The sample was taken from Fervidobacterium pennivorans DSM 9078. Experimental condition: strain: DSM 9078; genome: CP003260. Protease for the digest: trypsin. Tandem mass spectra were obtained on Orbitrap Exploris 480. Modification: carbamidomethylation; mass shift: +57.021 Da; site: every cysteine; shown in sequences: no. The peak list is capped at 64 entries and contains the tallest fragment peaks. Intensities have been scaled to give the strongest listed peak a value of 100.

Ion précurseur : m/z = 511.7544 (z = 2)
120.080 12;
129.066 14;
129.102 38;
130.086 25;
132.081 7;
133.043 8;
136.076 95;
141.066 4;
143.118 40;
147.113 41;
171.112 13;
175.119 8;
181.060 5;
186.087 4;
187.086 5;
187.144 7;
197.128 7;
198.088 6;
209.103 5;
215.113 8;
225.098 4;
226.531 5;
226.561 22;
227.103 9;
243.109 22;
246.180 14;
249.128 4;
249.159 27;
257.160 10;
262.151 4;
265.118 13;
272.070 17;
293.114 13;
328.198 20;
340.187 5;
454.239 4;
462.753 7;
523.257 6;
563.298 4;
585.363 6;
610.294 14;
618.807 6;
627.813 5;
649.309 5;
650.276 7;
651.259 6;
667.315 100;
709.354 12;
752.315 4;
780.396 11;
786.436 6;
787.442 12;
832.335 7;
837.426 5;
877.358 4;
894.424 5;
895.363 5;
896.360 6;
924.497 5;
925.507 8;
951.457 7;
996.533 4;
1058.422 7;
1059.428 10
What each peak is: 175.119 y1 +R, 262.151 y2 +S, 523.257 y4 +NF, 610.294 y5 +S, 667.315 y6 +G, 780.396 y7 +I, 837.426 y8 +G, 951.457 y10 +GG, 129.066 b2 +AG, 186.087 b3 +G, 243.109 b4 +G, 649.309 y6-H2O, 225.098 b4-H2O, 215.113 a4, 120.080 Imm-F
Leading candidate: AGGGIGSNFSR
Probability: 0.99
Could also be: nothing close
Formula: C42H67N15O15; Share of listed intensity explained: 27%; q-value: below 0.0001; Species: Fervidobacterium pennivorans; Measured neutral mass: 1021.494 Da